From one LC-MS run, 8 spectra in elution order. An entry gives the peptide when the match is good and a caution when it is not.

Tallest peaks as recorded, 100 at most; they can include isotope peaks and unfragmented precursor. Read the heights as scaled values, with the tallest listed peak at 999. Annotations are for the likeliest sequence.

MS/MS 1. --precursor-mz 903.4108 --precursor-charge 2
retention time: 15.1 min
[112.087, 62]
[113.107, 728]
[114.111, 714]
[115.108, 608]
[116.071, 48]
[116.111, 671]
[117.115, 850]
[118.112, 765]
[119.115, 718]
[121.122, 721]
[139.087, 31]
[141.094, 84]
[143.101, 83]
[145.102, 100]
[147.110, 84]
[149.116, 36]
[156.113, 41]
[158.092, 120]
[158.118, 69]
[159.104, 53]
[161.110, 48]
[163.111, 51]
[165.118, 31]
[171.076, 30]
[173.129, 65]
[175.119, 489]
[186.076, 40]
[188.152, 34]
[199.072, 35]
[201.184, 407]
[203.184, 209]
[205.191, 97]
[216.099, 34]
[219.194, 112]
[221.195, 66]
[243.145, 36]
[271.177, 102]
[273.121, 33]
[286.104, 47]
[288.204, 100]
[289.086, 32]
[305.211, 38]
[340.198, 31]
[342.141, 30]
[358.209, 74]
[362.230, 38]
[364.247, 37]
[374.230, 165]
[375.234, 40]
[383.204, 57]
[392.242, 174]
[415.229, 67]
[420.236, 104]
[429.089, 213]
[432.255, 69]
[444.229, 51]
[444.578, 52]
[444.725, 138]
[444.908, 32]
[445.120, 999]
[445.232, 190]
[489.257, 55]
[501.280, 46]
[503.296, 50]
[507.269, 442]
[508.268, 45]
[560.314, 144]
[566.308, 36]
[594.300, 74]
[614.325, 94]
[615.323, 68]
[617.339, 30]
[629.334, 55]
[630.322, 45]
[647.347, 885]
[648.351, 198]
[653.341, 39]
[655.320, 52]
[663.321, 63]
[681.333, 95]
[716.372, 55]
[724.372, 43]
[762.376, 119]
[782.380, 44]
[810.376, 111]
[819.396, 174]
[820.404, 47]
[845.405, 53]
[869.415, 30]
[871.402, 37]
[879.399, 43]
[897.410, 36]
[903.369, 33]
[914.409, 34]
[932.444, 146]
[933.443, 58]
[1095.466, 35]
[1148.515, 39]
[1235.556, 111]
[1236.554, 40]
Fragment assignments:
m/z 175.12: y1
m/z 288.20: y2
m/z 432.26: y4
m/z 503.30: y5
m/z 560.31: y6
m/z 647.35: y7
m/z 762.38: y8
m/z 392.24: b1
m/z 507.27: b2
m/z 594.30: b3
m/z 681.33: b4
m/z 810.38: b5
m/z 897.41: b6
m/z 158.09: y1-NH3
m/z 271.18: y2-NH3
m/z 358.21: y3-NH3
m/z 415.23: y4-NH3
m/z 629.33: y7-H2O
m/z 630.32: y7-NH3
m/z 845.41: y9-CH4SO
m/z 932.44: y10-CH4SO
m/z 1148.52: y12-CH4SO
m/z 1235.56: y13-CH4SO
m/z 489.26: b2-H2O
m/z 663.32: b4-H2O
m/z 879.40: b6-H2O
m/z 1095.47: b8-CH4SO
m/z 364.25: a1
m/z 566.31: a3
m/z 653.34: a4
m/z 782.38: a5
m/z 869.42: a6
m/z 871.40: precursor-CH4SO++
m/z 216.10: internal-SGA
m/z 273.12: internal-SGAG
m/z 112.09: immonium R-NH3
m/z 305.21: whole tag
m/z 113.11: tag reporter
m/z 114.11: tag reporter
m/z 115.11: tag reporter
m/z 116.11: tag reporter
m/z 117.12: tag reporter
m/z 118.11: tag reporter
m/z 119.12: tag reporter
m/z 121.12: tag reporter
m/z 508.27: b2 M+1
m/z 648.35: y7 M+1
m/z 933.44: y10-CH4SO M+1
m/z 1236.55: y13-CH4SO M+1
Peptide call: (itraq8)-SDSSESM(ox)DSGAGSIR (high, 99%)

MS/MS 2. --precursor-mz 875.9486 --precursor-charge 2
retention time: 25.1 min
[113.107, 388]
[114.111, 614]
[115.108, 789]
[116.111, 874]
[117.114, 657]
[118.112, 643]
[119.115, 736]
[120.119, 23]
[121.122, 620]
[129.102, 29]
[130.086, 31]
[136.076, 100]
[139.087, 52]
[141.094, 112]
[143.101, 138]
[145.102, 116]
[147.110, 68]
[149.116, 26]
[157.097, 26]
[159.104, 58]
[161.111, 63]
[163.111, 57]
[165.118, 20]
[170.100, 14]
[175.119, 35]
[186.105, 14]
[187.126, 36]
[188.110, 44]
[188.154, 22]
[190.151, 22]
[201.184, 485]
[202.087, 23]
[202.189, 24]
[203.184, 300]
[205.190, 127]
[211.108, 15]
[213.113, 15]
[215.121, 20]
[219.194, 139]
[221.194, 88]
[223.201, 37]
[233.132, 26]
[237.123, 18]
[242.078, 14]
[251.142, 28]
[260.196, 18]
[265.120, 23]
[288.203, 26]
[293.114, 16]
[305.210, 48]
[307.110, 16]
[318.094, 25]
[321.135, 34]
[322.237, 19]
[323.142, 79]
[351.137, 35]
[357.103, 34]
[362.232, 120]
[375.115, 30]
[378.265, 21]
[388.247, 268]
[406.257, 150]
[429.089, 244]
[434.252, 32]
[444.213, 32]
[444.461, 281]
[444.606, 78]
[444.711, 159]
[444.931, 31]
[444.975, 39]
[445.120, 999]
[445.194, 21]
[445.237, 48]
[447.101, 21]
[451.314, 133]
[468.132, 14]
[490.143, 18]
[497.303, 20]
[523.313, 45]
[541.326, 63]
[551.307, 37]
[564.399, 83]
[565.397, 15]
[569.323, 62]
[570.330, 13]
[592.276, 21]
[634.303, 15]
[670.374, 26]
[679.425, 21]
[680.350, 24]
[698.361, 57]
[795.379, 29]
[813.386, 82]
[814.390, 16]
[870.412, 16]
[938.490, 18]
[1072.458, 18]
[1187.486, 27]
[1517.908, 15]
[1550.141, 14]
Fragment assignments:
m/z 451.31: y1
m/z 564.40: y2
m/z 679.43: y3
m/z 938.49: y6
m/z 406.26: b1
m/z 569.32: b2
m/z 698.36: b3
m/z 813.39: b4
m/z 870.41: b5
m/z 1072.46: b7
m/z 1187.49: b8
m/z 551.31: b2-H2O
m/z 680.35: b3-H2O
m/z 795.38: b4-H2O
m/z 378.27: a1
m/z 541.33: a2
m/z 670.37: a3
m/z 136.08: immonium Y
m/z 305.21: whole tag
m/z 113.11: tag reporter
m/z 114.11: tag reporter
m/z 115.11: tag reporter
m/z 116.11: tag reporter
m/z 117.11: tag reporter
m/z 118.11: tag reporter
m/z 119.12: tag reporter
m/z 120.12: tag reporter
m/z 121.12: tag reporter
m/z 565.40: y2 M+1
m/z 570.33: b2 M+1
m/z 814.39: b4 M+1
Peptide call: (itraq8)-TYEDGSDDLK(itraq8) (high, 99%)

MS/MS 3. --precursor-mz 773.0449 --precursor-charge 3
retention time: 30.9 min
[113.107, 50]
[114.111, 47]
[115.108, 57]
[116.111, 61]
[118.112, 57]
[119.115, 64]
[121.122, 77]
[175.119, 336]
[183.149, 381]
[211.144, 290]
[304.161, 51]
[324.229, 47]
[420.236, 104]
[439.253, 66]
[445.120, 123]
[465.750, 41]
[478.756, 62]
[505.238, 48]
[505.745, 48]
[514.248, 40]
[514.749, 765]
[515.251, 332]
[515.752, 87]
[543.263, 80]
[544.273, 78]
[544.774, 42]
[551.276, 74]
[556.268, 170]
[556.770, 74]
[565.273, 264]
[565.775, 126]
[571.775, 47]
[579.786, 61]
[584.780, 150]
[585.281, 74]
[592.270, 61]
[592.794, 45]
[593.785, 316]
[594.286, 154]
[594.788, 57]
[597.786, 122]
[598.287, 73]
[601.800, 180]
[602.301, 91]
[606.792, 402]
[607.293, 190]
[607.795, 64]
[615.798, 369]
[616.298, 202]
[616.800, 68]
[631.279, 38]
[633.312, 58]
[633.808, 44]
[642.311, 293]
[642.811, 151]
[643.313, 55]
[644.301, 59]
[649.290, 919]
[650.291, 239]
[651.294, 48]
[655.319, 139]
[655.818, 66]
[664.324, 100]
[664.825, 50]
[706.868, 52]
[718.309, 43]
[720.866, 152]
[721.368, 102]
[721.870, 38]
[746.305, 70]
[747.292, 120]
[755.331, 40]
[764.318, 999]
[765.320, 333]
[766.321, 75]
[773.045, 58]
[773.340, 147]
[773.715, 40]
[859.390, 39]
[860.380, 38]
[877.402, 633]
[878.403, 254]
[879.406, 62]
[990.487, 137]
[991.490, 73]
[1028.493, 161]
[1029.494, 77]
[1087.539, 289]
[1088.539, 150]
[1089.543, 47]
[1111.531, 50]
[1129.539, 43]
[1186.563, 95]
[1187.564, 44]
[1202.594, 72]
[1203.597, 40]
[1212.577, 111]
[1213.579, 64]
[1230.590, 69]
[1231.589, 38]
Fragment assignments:
m/z 175.12: y1
m/z 505.24: y4
m/z 592.27: y5
m/z 649.29: y6
m/z 764.32: y7
m/z 877.40: y8
m/z 990.49: y9
m/z 1087.54: y10
m/z 544.27: y10++
m/z 420.24: b1
m/z 1028.49: b6
m/z 514.75: b6++
m/z 1129.54: b7
m/z 565.27: b7++
m/z 1230.59: b8
m/z 615.80: b8++
m/z 664.32: b9++
m/z 720.87: b10++
m/z 631.28: y6-H2O
m/z 746.31: y7-H2O
m/z 747.29: y7-NH3
m/z 859.39: y8-H2O
m/z 860.38: y8-NH3
m/z 1111.53: b7-H2O
m/z 556.27: b7-H2O++
m/z 1212.58: b8-H2O
m/z 606.79: b8-H2O++
m/z 655.32: b9-H2O++
m/z 1202.59: a8
m/z 773.05: precursor+++
m/z 183.15: internal-PL-CO
m/z 211.14: internal-PL
m/z 324.23: internal-PLL
m/z 439.25: internal-PLLN(deam)
m/z 113.11: tag reporter
m/z 114.11: tag reporter
m/z 115.11: tag reporter
m/z 116.11: tag reporter
m/z 118.11: tag reporter
m/z 119.12: tag reporter
m/z 121.12: tag reporter
m/z 515.25: b6++ M+1
m/z 515.75: b6++ M+2
m/z 544.77: y10++ M+1
m/z 556.77: b7-H2O++ M+1
m/z 565.78: b7++ M+1
m/z 607.29: b8-H2O++ M+1
m/z 607.80: b8-H2O++ M+2
m/z 616.30: b8++ M+1
m/z 616.80: b8++ M+2
m/z 650.29: y6 M+1
m/z 651.29: y6 M+2
m/z 655.82: b9-H2O++ M+1
m/z 664.83: b9++ M+1
m/z 721.37: b10++ M+1
m/z 721.87: b10++ M+2
m/z 765.32: y7 M+1
m/z 766.32: y7 M+2
m/z 878.40: y8 M+1
m/z 879.41: y8 M+2
m/z 991.49: y9 M+1
m/z 1029.49: b6 M+1
m/z 1088.54: y10 M+1
m/z 1089.54: y10 M+2
m/z 1203.60: a8 M+1
m/z 1213.58: b8-H2O M+1
m/z 1231.59: b8 M+1
Peptide call: (itraq8)-DRYSSDTTPLLN(deam)GSSQDR (high, 99%)

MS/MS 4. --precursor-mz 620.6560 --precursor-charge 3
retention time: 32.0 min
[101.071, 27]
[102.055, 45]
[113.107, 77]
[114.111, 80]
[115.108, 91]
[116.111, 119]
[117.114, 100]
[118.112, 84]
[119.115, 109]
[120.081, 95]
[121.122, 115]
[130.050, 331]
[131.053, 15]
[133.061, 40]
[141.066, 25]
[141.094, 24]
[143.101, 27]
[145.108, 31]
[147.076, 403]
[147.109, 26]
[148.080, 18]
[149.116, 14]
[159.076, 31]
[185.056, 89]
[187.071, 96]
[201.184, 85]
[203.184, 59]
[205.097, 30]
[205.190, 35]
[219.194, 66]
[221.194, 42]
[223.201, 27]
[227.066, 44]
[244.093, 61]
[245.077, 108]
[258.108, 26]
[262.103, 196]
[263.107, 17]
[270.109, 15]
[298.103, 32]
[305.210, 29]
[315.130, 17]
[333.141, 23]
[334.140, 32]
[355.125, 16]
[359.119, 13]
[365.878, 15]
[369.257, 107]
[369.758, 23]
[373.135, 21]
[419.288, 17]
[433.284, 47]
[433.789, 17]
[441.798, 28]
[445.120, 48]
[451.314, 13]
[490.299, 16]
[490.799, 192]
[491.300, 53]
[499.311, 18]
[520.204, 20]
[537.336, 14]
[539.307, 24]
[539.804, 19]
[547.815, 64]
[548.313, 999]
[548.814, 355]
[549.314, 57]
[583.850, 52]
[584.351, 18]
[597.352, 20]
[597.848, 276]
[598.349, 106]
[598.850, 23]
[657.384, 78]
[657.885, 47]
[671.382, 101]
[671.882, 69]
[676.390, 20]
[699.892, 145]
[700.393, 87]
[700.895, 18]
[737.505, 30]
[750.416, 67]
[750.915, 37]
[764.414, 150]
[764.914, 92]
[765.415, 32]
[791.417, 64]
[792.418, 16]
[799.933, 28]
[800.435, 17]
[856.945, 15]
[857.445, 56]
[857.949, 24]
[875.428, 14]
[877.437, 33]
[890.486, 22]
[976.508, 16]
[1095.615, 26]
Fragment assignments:
m/z 147.08: y1
m/z 262.10: y2
m/z 333.14: y3
m/z 737.51: b1
m/z 369.26: b1++
m/z 433.28: b2++
m/z 490.80: b3++
m/z 1095.62: b4
m/z 548.31: b4++
m/z 597.85: b5++
m/z 671.38: b6++
m/z 699.89: b7++
m/z 764.41: b8++
m/z 799.93: b9++
m/z 857.45: b10++
m/z 130.05: y1-NH3
m/z 244.09: y2-H2O
m/z 245.08: y2-NH3
m/z 315.13: y3-H2O
m/z 539.31: b4-H2O++
m/z 791.42: b9-NH3++
m/z 159.08: internal-GE-CO
m/z 187.07: internal-GE
m/z 205.10: internal-FG
m/z 258.11: internal-GEA
m/z 334.14: internal-FGE
m/z 359.12: internal-QN(deam)D
m/z 373.14: internal-GEAD
m/z 101.07: immonium Q
m/z 102.06: immonium E
m/z 305.21: whole tag
m/z 113.11: tag reporter
m/z 114.11: tag reporter
m/z 115.11: tag reporter
m/z 116.11: tag reporter
m/z 117.11: tag reporter
m/z 118.11: tag reporter
m/z 119.12: tag reporter
m/z 121.12: tag reporter
m/z 131.05: y1-NH3 M+1
m/z 148.08: y1 M+1
m/z 263.11: y2 M+1
m/z 369.76: b1++ M+1
m/z 433.79: b2++ M+1
m/z 491.30: b3++ M+1
m/z 539.80: b4-H2O++ M+1
m/z 548.81: b4++ M+1
m/z 549.31: b4++ M+2
m/z 598.35: b5++ M+1
m/z 598.85: b5++ M+2
m/z 671.88: b6++ M+1
m/z 700.39: b7++ M+1
m/z 700.90: b7++ M+2
m/z 764.91: b8++ M+1
m/z 765.42: b8++ M+2
m/z 800.44: b9++ M+1
m/z 857.95: b10++ M+1
Peptide call: (itraq8)-K(itraq8)QN(deam)DVFGEADQ (high, 98%)

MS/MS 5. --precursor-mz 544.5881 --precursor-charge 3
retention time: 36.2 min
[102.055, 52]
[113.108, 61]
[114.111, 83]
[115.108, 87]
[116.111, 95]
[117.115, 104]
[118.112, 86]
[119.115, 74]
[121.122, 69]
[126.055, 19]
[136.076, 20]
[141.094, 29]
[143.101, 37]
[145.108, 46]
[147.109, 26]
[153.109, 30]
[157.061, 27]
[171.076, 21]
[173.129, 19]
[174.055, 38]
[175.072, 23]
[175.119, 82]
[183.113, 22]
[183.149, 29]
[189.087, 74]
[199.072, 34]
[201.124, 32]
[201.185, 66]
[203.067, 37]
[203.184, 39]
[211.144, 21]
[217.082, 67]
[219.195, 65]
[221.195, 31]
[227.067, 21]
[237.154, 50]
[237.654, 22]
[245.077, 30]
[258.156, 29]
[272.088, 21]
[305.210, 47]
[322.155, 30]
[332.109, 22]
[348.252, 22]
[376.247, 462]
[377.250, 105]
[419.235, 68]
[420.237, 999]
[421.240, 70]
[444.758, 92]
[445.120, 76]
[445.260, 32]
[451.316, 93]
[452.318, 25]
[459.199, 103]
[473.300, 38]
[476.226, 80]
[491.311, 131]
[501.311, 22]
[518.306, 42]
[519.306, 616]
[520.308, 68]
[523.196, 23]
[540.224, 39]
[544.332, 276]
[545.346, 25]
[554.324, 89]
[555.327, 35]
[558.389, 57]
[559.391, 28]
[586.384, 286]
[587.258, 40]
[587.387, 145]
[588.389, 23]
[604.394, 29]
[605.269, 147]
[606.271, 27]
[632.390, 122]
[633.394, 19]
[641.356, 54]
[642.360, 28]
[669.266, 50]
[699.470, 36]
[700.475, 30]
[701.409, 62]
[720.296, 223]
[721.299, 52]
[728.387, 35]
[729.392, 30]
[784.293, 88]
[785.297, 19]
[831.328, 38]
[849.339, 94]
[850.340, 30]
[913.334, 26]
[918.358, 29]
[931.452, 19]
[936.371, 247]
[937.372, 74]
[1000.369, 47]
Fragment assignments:
m/z 175.12: y1
m/z 322.16: y2
m/z 540.22: y3
m/z 669.27: y4
m/z 784.29: y5
m/z 913.33: y6
m/z 1000.37: y7
m/z 420.24: b1
m/z 519.31: b2
m/z 632.39: b3
m/z 258.16: y2-CH4SO
m/z 476.23: y3-CH4SO
m/z 523.20: y3-NH3
m/z 605.27: y4-CH4SO
m/z 720.30: y5-CH4SO
m/z 849.34: y6-CH4SO
m/z 936.37: y7-CH4SO
m/z 701.41: b4-H2O
m/z 491.31: a2
m/z 604.39: a3
m/z 332.11: internal-SED
m/z 102.06: immonium E
m/z 305.21: whole tag
m/z 113.11: tag reporter
m/z 114.11: tag reporter
m/z 115.11: tag reporter
m/z 116.11: tag reporter
m/z 117.12: tag reporter
m/z 118.11: tag reporter
m/z 119.12: tag reporter
m/z 121.12: tag reporter
m/z 421.24: b1 M+1
m/z 520.31: b2 M+1
m/z 606.27: y4-CH4SO M+1
m/z 633.39: b3 M+1
m/z 721.30: y5-CH4SO M+1
m/z 785.30: y5 M+1
m/z 850.34: y6-CH4SO M+1
m/z 937.37: y7-CH4SO M+1
Peptide call: (itraq8)-DVLSEDEW(diox)M(ox)R (fairly high, 90%)

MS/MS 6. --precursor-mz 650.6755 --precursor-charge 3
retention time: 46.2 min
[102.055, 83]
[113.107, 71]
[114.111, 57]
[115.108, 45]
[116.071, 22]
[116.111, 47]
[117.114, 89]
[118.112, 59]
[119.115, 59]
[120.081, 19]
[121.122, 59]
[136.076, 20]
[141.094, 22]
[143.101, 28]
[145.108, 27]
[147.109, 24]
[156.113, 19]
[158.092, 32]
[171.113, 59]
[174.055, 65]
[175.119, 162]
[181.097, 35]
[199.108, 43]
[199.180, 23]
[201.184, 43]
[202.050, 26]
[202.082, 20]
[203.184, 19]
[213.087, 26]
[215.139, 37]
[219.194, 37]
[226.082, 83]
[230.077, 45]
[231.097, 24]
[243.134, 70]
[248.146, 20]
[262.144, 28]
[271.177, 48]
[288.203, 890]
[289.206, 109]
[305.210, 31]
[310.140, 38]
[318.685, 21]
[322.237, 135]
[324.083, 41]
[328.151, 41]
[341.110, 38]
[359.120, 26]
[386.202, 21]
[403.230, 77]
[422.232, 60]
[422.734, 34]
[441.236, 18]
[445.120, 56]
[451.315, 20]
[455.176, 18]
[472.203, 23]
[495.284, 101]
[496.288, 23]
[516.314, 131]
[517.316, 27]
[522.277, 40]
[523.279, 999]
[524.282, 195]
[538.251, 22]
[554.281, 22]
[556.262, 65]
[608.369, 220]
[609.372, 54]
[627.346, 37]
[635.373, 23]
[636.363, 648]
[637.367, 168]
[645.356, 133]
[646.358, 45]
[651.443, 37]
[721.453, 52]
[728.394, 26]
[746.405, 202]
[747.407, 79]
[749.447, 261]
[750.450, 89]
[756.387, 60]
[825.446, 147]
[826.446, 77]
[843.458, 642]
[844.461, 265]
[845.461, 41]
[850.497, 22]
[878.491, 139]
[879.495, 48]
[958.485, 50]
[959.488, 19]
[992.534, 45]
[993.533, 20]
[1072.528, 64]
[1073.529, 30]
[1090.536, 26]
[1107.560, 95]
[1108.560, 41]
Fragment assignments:
m/z 175.12: y1
m/z 288.20: y2
m/z 403.23: y3
m/z 516.31: y4
m/z 645.36: y5
m/z 746.41: y6
m/z 843.46: y7
m/z 422.23: y7++
m/z 958.49: y8
m/z 1072.53: y9
m/z 523.28: b1
m/z 636.36: b2
m/z 749.45: b3
m/z 878.49: b4
m/z 992.53: b5
m/z 1107.56: b6
m/z 158.09: y1-NH3
m/z 271.18: y2-NH3
m/z 386.20: y3-NH3
m/z 627.35: y5-H2O
m/z 728.39: y6-H2O
m/z 825.45: y7-H2O
m/z 1090.54: b6-NH3
m/z 495.28: a1
m/z 608.37: a2
m/z 721.45: a3
m/z 850.50: a4
m/z 171.11: internal-PT-CO
m/z 181.10: internal-PT-H2O
m/z 199.11: internal-PT
m/z 202.08: internal-ND-CO
m/z 213.09: internal-DP
m/z 215.14: internal-LE-CO
m/z 230.08: internal-ND
m/z 231.10: internal-TE
m/z 243.13: internal-LE
m/z 310.14: internal-PTE-H2O
m/z 328.15: internal-PTE
m/z 341.11: internal-END-H2O
m/z 359.12: internal-END
m/z 441.24: internal-PTEL
m/z 472.20: internal-LEND
m/z 556.26: internal-PTELD
m/z 102.06: immonium E
m/z 305.21: whole tag
m/z 113.11: tag reporter
m/z 114.11: tag reporter
m/z 115.11: tag reporter
m/z 116.11: tag reporter
m/z 117.11: tag reporter
m/z 118.11: tag reporter
m/z 119.12: tag reporter
m/z 121.12: tag reporter
m/z 289.21: y2 M+1
m/z 422.73: y7++ M+1
m/z 496.29: a1 M+1
m/z 517.32: y4 M+1
m/z 524.28: b1 M+1
m/z 609.37: a2 M+1
m/z 637.37: b2 M+1
m/z 646.36: y5 M+1
m/z 747.41: y6 M+1
m/z 750.45: b3 M+1
m/z 826.45: y7-H2O M+1
m/z 844.46: y7 M+1
m/z 845.46: y7 M+2
m/z 879.50: b4 M+1
m/z 959.49: y8 M+1
m/z 993.53: b5 M+1
m/z 1073.53: y9 M+1
m/z 1108.56: b6 M+1
Peptide call: (itraq8)-W(diox)ILENDPTELDLR (fairly high, 90%)

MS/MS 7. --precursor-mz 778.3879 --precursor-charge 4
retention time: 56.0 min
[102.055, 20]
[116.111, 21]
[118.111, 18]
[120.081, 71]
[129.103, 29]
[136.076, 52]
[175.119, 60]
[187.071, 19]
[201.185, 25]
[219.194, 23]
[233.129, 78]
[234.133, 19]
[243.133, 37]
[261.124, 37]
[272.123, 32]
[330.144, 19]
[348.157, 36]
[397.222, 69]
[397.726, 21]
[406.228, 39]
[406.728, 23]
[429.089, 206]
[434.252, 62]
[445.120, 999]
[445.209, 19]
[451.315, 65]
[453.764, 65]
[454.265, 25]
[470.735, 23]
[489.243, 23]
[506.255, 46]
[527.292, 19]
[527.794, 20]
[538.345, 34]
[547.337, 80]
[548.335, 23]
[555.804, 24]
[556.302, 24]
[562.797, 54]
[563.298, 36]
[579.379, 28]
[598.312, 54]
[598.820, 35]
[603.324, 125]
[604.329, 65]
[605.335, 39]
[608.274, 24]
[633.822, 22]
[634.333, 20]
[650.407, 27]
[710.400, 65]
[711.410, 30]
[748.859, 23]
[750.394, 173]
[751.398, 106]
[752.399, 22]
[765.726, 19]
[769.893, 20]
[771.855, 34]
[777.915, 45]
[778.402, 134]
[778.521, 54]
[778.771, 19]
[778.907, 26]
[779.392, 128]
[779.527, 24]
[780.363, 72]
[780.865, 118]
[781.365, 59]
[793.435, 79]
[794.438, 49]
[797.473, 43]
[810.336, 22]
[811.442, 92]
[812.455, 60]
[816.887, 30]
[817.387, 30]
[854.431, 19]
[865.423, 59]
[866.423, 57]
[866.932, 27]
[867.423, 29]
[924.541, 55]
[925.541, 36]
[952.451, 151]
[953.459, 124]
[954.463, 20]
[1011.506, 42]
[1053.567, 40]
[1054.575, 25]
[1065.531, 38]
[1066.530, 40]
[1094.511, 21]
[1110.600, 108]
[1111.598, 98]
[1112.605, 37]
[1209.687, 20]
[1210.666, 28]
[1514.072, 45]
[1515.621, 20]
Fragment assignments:
m/z 175.12: y1
m/z 603.32: y4
m/z 750.39: y5
m/z 865.42: y6
m/z 952.45: y7
m/z 1065.53: y8
m/z 780.36: y12++
m/z 434.25: b1
m/z 547.34: b2
m/z 710.40: b3
m/z 811.44: b4
m/z 924.54: b5
m/z 1053.57: b6
m/z 1110.60: b7
m/z 1209.69: b8
m/z 489.24: y3-NH3
m/z 771.86: y12-NH3++
m/z 793.44: b4-H2O
m/z 272.12: internal-VDG
m/z 330.14: internal-PYS-H2O
m/z 348.16: internal-PYS
m/z 608.27: internal-PYSM(ox)I
m/z 102.06: immonium E
m/z 136.08: immonium Y
m/z 116.11: tag reporter
m/z 118.11: tag reporter
m/z 548.34: b2 M+1
m/z 604.33: y4 M+1
m/z 605.34: y4 M+2
m/z 711.41: b3 M+1
m/z 751.40: y5 M+1
m/z 752.40: y5 M+2
m/z 780.87: y12++ M+1
m/z 781.37: y12++ M+2
m/z 794.44: b4-H2O M+1
m/z 812.46: b4 M+1
m/z 866.42: y6 M+1
m/z 867.42: y6 M+2
m/z 925.54: b5 M+1
m/z 953.46: y7 M+1
m/z 954.46: y7 M+2
m/z 1054.58: b6 M+1
m/z 1066.53: y8 M+1
m/z 1111.60: b7 M+1
m/z 1112.61: b7 M+2
Peptide call: (itraq8)-EIYTLEGVVDGAPYSM(ox)ISDFPW(diox)LR (medium, 80%) or (itraq8)-EIYTLEGVVDGAP(ox)YSMISDFPW(diox)LR (very low, 10%)
The doubt is over which residue is modified.

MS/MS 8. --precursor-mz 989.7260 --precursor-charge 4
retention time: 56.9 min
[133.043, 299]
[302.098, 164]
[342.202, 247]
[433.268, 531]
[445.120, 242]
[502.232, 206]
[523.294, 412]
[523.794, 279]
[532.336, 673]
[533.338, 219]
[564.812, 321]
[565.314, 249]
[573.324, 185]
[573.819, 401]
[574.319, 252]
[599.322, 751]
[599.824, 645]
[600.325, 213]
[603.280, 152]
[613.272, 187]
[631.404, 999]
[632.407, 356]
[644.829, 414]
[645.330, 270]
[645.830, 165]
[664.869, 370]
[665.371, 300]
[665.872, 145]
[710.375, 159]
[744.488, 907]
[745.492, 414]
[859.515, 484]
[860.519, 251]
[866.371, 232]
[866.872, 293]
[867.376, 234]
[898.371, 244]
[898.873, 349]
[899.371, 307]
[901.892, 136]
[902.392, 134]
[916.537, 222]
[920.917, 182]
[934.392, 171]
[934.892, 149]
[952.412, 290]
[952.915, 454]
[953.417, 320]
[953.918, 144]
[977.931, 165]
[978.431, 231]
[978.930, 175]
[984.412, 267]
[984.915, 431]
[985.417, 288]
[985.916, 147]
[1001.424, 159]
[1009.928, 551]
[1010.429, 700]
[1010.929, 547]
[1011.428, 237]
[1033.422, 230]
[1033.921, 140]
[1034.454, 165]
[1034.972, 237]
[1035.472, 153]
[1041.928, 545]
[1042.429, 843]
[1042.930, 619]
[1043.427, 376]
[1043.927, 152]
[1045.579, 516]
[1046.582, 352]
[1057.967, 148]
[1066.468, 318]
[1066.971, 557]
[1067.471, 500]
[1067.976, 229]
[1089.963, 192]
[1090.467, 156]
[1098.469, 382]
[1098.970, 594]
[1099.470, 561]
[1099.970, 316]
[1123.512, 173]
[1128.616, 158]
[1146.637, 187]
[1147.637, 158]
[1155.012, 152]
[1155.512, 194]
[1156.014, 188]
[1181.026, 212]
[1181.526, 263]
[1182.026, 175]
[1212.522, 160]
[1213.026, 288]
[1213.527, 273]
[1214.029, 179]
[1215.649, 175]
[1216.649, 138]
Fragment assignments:
m/z 898.37: y14++
m/z 984.41: y16++
m/z 1041.93: y17++
m/z 1098.47: y18++
m/z 1155.01: y19++
m/z 1212.52: y20++
m/z 433.27: b1
m/z 532.34: b2
m/z 631.40: b3
m/z 744.49: b4
m/z 859.52: b5
m/z 916.54: b6
m/z 1045.58: b7
m/z 1146.64: b8
m/z 1033.42: y17-NH3++
m/z 1089.96: y18-NH3++
m/z 1128.62: b8-H2O
m/z 302.10: internal-DGE
m/z 342.20: internal-LLD
m/z 502.23: internal-C(cam)LLD
m/z 133.04: immonium C(cam)
m/z 533.34: b2 M+1
m/z 632.41: b3 M+1
m/z 745.49: b4 M+1
m/z 860.52: b5 M+1
m/z 898.87: y14++ M+1
m/z 899.37: y14++ M+2
m/z 984.92: y16++ M+1
m/z 985.42: y16++ M+2
m/z 985.92: y16++ M+3
m/z 1033.92: y17-NH3++ M+1
m/z 1042.43: y17++ M+1
m/z 1042.93: y17++ M+2
m/z 1043.43: y17++ M+3
m/z 1046.58: b7 M+1
m/z 1090.47: y18-NH3++ M+1
m/z 1098.97: y18++ M+1
m/z 1099.47: y18++ M+2
m/z 1099.97: y18++ M+3
m/z 1147.64: b8 M+1
m/z 1155.51: y19++ M+1
m/z 1156.01: y19++ M+2
m/z 1213.03: y20++ M+1
m/z 1213.53: y20++ M+2
m/z 1214.03: y20++ M+3
Peptide call: (itraq8)-QVVIDGETC(cam)LLDILDTAGQEEYSAMRDQYM(diox)R (low, 60%) or (itraq8)-QVVIDGETC(cam)LLDILDTAGQEEYSAM(diox)RDQYMR (very low, 20%)
The doubt is over which residue is modified.

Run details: Material from Rattus rattus was analysed. Experimental condition: material: INS-1E insulinoma cells; strain: INS-1E. The protease used was trypsin. Fragmentation: HCD; instrument: LTQ Orbitrap Velos.